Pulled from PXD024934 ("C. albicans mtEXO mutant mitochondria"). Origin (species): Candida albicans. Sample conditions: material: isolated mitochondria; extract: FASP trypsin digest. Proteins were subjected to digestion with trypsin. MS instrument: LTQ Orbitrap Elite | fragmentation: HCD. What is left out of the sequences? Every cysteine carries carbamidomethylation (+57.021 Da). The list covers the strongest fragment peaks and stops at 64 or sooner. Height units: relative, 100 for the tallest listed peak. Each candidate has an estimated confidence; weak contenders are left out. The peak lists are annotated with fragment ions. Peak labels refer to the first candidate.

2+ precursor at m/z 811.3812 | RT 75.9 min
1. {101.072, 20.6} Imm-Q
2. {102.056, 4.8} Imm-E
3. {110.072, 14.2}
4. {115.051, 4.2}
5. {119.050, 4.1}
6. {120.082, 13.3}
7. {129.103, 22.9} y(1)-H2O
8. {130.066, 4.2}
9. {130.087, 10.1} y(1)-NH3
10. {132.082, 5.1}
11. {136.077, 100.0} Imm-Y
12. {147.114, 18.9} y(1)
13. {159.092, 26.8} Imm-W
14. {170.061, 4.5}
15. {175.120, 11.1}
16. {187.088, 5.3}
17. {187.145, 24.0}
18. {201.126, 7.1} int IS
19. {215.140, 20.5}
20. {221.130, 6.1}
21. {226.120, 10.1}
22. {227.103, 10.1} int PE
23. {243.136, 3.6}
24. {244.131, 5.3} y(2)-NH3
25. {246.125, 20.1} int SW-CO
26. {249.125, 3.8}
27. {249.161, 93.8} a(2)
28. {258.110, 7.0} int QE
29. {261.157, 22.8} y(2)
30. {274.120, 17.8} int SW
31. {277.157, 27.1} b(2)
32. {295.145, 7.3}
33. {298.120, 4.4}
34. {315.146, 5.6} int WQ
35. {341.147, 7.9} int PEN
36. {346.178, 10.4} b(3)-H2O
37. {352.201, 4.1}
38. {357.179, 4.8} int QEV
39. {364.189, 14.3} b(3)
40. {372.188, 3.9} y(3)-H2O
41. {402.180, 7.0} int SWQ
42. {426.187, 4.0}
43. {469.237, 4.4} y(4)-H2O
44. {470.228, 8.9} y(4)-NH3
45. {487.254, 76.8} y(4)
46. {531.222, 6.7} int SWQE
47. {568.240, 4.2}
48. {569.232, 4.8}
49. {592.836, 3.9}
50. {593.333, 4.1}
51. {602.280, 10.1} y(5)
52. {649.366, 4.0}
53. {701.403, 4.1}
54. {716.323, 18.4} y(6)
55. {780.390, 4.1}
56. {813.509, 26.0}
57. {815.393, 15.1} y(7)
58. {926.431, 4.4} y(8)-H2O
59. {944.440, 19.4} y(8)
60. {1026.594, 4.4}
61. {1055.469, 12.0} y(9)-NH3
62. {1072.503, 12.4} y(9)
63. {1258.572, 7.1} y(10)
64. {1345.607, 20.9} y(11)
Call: YISWQEVNDPENK [0.99]
Mods: none
Formula: C72H104N18O25
Share of listed intensity explained: 76%
Protein: Cation-transporting ATPase (CAALFM_C202490CA, A0A1D8PGL4)
Taxon: Candida albicans
Observed mass: 1620.748 Da